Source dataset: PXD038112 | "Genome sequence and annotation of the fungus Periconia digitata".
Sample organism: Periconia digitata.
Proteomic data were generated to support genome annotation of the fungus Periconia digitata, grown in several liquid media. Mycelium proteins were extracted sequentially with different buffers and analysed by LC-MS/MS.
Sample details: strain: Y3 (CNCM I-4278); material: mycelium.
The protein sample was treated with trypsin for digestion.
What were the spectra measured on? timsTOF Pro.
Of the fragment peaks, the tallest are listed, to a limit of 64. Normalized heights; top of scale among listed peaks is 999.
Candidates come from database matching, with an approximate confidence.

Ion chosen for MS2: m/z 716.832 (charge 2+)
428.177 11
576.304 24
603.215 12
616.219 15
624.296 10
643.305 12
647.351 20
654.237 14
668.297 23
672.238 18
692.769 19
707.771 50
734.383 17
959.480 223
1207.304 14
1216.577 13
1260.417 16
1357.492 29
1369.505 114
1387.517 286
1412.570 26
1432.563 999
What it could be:
1. ESAGEPQSASTVNR (90%)
Modifications: none
Monoisotopic mass: 1431.6590 Da
Matched intensity: 14%
Bond coverage: 3 of 13
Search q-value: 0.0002
From protein: Uncharacterized protein (PDIGIT_LOCUS3604, A0A9W4XRY0)
Position in protein: 223-236
Species: Periconia digitata
Neutral mass: 1431.649 Da
Fragment annotation: 576.304 y5, 959.480 y9, 1216.577 y12, 643.305 y13-H2O++